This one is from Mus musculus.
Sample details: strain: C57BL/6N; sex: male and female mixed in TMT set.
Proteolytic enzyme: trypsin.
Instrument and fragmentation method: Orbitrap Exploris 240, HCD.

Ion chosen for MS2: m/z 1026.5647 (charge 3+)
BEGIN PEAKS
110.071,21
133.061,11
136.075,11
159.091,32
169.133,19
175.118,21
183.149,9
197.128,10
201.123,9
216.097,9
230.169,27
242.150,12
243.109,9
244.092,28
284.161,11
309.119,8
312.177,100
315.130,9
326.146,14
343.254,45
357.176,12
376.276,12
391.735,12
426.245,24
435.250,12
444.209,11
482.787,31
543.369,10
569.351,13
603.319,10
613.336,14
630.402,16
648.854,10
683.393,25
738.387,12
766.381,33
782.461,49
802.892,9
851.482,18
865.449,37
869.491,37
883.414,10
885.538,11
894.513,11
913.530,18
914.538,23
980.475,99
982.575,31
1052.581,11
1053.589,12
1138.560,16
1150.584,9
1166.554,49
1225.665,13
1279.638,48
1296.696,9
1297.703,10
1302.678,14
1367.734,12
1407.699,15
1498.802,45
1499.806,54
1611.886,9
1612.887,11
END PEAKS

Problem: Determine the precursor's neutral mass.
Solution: Neutral mass = 3 × (m/z − 1.00728) = 3076.672 Da.

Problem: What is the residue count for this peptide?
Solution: Its length is 27 residues.

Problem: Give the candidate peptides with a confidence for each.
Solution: [+229.1629]-IPENVSLQDAAVLPVSYGTAILAVDHR
Match probability: 99%

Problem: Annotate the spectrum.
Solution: 110.071 = immonium H, 136.075 = immonium Y, 175.118 = y1, 230.169 = cleaved tag, 242.150 = internal-AAV, 284.161 = internal-PVS, 312.177 = y2, 315.130 = internal-QDA, 343.254 = b1, 357.176 = internal-LQD, 444.209 = internal-SLQD, 569.351 = b3, 683.393 = b4, 782.461 = b5, 851.482 = b6-H2O, 869.491 = b6, 894.513 = y8, 982.575 = b7, 1052.581 = y10, 1053.589 = y10 13C, 1225.665 = b9, 1296.696 = b10, 1297.703 = b10 13C, 1302.678 = y12, 1367.734 = b11, 1498.802 = y14, 1499.806 = y14 13C, 1611.886 = y15, 1612.887 = y15 13C

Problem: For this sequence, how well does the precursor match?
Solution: Using the theoretical m/z of 1026.5659, one obtains an error of -1.2 ppm.

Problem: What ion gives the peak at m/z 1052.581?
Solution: m/z: 1052.581 | Ion: y10 | Description: the last 10 residues (GTAILAVDHR), charge 1+